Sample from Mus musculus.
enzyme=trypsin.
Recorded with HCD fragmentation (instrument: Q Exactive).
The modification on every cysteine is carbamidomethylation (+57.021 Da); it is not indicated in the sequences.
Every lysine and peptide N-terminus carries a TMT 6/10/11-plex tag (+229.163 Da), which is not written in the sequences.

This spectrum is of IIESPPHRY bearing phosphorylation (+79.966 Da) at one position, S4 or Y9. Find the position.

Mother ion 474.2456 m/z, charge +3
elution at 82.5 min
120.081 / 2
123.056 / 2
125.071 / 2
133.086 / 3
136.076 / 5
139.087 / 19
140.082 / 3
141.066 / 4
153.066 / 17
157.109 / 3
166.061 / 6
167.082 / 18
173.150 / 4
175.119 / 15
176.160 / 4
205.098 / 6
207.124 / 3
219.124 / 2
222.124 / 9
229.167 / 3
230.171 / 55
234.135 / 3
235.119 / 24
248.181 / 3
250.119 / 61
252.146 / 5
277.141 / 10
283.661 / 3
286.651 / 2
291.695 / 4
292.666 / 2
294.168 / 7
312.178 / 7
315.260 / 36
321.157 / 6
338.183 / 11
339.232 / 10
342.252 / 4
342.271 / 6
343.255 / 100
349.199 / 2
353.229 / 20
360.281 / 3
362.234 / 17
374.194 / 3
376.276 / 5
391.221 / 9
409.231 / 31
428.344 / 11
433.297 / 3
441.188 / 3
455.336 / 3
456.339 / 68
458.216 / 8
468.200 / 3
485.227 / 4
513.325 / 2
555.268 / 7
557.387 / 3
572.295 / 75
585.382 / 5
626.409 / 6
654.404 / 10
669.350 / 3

The site is S4, that is, IIES[+79.9663]PPHRY. Ion evidence (y2 at 338.183, y4 at 572.295 and y5 at 669.350) fits S4, not Y9.

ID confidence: near certain, 99%
What each peak is: immonium Y (136.076) | internal PH-CO (207.124) | whole tag (230.171) | internal PH (235.119) | y4++ (286.651) | internal HR (294.168) | a1 (315.260) | y2-NH3 (321.157) | y2 (338.183) | b1 (343.255) | internal PHR (391.221) | a2 (428.344) | b2 (456.339) | y3-NH3 (458.216) | y4-NH3 (555.268) | a3 (557.387) | y4 (572.295) | b3 (585.382) | b4-H3PO4 (654.404) | y5 (669.350)